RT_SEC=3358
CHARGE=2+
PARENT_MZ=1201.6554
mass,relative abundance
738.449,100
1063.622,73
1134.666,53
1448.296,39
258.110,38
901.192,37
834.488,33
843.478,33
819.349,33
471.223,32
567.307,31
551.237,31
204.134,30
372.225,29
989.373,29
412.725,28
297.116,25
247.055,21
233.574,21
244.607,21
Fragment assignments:
- 204.134: y2+ +GK
- 372.225: y4+ +AP
- 738.449: y8+
- 1063.622: y11+ +PDL
- 1134.666: y12+ +A
- 471.223: b4+
- 258.110: int(QE)
Candidates: {"NVQEQSLEAGLVAPDLPGVLAPGK": "90%"}
PTMs: none
Chemical formula: C106H176N28O35
Calculated mass: 2401.2853 Da
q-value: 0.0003
Organism: Mus musculus
Measured neutral mass: 2401.296 Da
Residues the ladder does not order: N1-E4, Q5-V12, P14-L16, P17-L20, A21-P22, G23-K24

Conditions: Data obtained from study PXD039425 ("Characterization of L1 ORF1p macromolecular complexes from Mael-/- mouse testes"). Derived from Mus musculus. Experimental condition: strain: C57BL/6; material: testis extract; genotype: Mael knockout; time: 3 months of age; treatment: anti-ORF1p immunoprecipitation; rnase treatment: none. The enzyme used for digestion was trypsin. How were the spectra acquired? On Q Exactive, using HCD.